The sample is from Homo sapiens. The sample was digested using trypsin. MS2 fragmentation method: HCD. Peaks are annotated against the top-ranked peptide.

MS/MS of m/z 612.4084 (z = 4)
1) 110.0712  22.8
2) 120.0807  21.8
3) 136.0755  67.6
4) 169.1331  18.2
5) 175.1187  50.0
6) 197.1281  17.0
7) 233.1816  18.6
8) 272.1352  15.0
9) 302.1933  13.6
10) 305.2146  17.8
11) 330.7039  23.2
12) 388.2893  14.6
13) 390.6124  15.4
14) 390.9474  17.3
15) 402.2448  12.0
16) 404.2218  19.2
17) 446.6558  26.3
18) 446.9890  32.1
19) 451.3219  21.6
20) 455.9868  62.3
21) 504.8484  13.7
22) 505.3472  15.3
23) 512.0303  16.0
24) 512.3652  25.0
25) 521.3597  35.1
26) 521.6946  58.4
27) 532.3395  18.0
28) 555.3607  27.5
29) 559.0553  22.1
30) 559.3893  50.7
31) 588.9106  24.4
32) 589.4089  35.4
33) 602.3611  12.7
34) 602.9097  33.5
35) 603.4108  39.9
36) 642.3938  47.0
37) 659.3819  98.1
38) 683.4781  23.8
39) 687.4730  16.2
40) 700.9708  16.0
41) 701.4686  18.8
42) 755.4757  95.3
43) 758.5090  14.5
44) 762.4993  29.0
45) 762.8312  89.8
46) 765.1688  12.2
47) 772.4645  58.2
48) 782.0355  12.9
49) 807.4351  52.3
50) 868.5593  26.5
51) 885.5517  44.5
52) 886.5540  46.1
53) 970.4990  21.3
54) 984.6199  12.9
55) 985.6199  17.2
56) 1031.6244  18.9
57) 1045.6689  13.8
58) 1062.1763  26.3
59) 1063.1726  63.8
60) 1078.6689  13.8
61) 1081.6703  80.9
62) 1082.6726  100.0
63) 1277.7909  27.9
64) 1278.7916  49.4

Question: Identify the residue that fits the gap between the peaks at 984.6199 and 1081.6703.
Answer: It works out to 97.0504, which fits proline (P) (residue mass 97.0528).

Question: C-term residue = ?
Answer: R = arginine.

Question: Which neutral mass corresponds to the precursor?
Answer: It comes to 2445.604 Da, via (m/z − 1.00728) × 4.

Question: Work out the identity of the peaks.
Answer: 175.1187 -> y1; 402.2448 -> y3; 602.3611 -> y5; 659.3819 -> y6; 772.4645 -> y7; 885.5517 -> y8; 984.6199 -> y9; 1081.6703 -> y10; 1277.7909 -> y12; 390.6124 -> b2(3+); 683.4781 -> b4(2+); 455.9868 -> b4(3+); 521.3597 -> b6(3+); 559.0553 -> b7(3+); 272.1352 -> y2-NH3; 532.3395 -> y10-H2O(2+); 305.2146 -> intact tag; 390.9474 -> b2(3+) 13C; 521.6946 -> b6(3+) 13C; 886.5540 -> y8 13C; 1082.6726 -> y10 13C

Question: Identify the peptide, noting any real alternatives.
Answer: (tmtpro)-K(tmtpro)K(tmtpro)PVPVLLGSLLNR (0.99)